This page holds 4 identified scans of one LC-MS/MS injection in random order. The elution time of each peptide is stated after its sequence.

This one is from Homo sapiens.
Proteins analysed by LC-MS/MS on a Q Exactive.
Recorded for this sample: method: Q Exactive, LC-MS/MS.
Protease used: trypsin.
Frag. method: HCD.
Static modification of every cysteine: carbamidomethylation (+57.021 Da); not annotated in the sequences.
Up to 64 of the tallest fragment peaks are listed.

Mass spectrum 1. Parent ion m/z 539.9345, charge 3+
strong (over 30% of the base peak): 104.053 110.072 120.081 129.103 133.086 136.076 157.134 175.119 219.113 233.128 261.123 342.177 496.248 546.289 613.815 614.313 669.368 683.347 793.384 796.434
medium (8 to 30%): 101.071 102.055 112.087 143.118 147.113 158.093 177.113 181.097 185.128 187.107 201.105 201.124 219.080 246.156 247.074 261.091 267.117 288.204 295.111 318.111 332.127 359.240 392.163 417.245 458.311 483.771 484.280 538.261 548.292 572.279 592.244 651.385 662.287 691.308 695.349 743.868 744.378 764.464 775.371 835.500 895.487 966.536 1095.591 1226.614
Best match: MPYMEAVIHEIQ(+0.98)R
Est. probability: 90%
Assigned peaks: 175.119 (y1 +R), 417.245 (y3 +IQ(+0.98)), 546.289 (y4 +E), 683.347 (y5 +H), 342.177 (y5^2+), 796.434 (y6 +I), 895.487 (y7 +V), 966.536 (y8 +A), 483.771 (y8^2+), 1095.591 (y9 +E), 548.292 (y9^2+), 1226.614 (y10 +M), 613.815 (y10^2+), 695.349 (y11^2+ +Y), 743.868 (y12^2+ +P), 496.248 (y12^3+), 392.163 (b3 +MPY), 158.093 (y1-NH3), 201.105 (a2), 233.128 (int PY-CO), 261.091 (int ME), 261.123 (int PY), 267.117 (int YM-CO), 295.111 (int YM), 332.127 (int MEA), 592.244 (int PYMEA), 691.308 (int PYMEAV), 102.055 (imm E), 104.053 (imm M), 110.072 (imm H), 112.087 (imm R-NH3), 136.076 (imm Y), 614.313 (y10^2+ isotope)
Elution time: 167.3 minutes

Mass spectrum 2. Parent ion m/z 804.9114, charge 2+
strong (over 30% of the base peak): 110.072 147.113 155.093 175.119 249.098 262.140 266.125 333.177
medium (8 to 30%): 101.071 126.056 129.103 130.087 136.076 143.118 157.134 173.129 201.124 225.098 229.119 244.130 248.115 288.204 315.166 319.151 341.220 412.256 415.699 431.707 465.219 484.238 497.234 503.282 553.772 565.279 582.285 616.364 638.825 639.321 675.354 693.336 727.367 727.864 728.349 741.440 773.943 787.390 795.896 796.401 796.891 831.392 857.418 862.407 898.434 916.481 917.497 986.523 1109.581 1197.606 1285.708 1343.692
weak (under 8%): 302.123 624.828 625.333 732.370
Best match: HQAQIDHYLGLAN(+0.98)K
Est. probability: 99%
Assigned peaks: 147.113 (y1 +K), 262.140 (y2 +N(+0.98)), 333.177 (y3 +A), 503.282 (y5 +GL), 616.364 (y6 +L), 916.481 (y8 +HY), 1343.692 (y12), 266.125 (b2 +HQ), 465.219 (b4 +AQ), 693.336 (b6 +ID), 415.699 (b7^2+ +H), 497.234 (b8^2+ +Y), 553.772 (b9^2+ +L), 582.285 (b10^2+ +G), 638.825 (b11^2+ +L), 129.103 (y1-H2O), 130.087 (y1-NH3), 244.130 (y2-H2O), 315.166 (y3-H2O), 727.367 (y13-H2O^2+), 727.864 (y13-NH3^2+), 248.115 (b2-H2O), 249.098 (b2-NH3), 319.151 (b3-H2O), 795.896 (prec-H2O^2+), 796.401 (prec-NH3^2+), 201.124 (int ID-CO), 229.119 (int ID), 101.071 (imm Q), 110.072 (imm H), 136.076 (imm Y), 639.321 (b11^2+ isotope)
Elution time: 65.1 minutes

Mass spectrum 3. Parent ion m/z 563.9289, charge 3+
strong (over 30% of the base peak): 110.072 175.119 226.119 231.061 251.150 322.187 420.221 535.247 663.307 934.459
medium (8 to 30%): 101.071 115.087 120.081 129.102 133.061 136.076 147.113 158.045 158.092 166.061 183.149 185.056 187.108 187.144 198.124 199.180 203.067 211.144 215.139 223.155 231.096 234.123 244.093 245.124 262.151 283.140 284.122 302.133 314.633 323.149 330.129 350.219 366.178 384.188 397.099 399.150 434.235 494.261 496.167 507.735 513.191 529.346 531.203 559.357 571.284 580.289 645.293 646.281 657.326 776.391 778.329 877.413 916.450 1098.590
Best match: N(+0.98)DVSNPQGTLQDGTSR
Est. probability: 99%
Assigned peaks: 175.119 (y1 +R), 262.151 (y2 +S), 420.221 (y4 +GT), 535.247 (y5 +D), 663.307 (y6 +Q), 776.391 (y7 +L), 934.459 (y9 +GT), 580.289 (y11^2+ +PQ), 231.061 (b2 +N(+0.98)D), 330.129 (b3 +V), 531.203 (b5 +SN), 158.092 (y1-NH3), 245.124 (y2-NH3), 645.293 (y6-H2O), 646.281 (y6-NH3), 323.149 (y6-H2O^2+), 916.450 (y9-H2O), 571.284 (y11-H2O^2+), 399.150 (b4-H2O), 513.191 (b5-H2O), 203.067 (a2), 302.133 (a3), 187.108 (int VS), 187.144 (int TL-CO), 198.124 (int PQ-CO), 215.139 (int TL), 226.119 (int PQ), 244.093 (int QD), 283.140 (int PQG), 384.188 (int PQGT), 101.071 (imm Q)
Elution time: 56.3 minutes

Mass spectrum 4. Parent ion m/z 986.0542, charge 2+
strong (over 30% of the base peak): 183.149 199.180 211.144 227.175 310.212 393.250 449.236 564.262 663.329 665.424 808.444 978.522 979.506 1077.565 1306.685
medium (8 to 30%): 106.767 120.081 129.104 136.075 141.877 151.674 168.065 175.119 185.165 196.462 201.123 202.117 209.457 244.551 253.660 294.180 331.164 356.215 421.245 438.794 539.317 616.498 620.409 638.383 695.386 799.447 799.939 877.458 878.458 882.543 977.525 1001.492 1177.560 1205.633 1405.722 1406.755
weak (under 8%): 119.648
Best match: LLEPLVTQVTTLVN(+0.98)TSNK
Est. probability: 98%
Assigned peaks: 449.236 (y4), 564.262 (y5 +N(+0.98)), 663.329 (y6 +V), 877.458 (y8 +TL), 978.522 (y9 +T), 1077.565 (y10 +V), 1205.633 (y11 +Q), 1306.685 (y12 +T), 808.444 (y15^2+ +PLV), 227.175 (b2 +LL), 356.215 (b3 +E), 665.424 (b6 +PLV), 129.104 (y1-H2O), 331.164 (y3-NH3), 799.447 (y15-H2O^2+), 799.939 (y15-NH3^2+), 199.180 (a2), 977.525 (prec-NH3^2+), 183.149 (int PL-CO), 201.123 (int VT), 211.144 (int PL), 310.212 (int PLV), 539.317 (int PLVTQ), 638.383 (int PLVTQV), 878.458 (y8 isotope)
Elution time: 196.1 minutes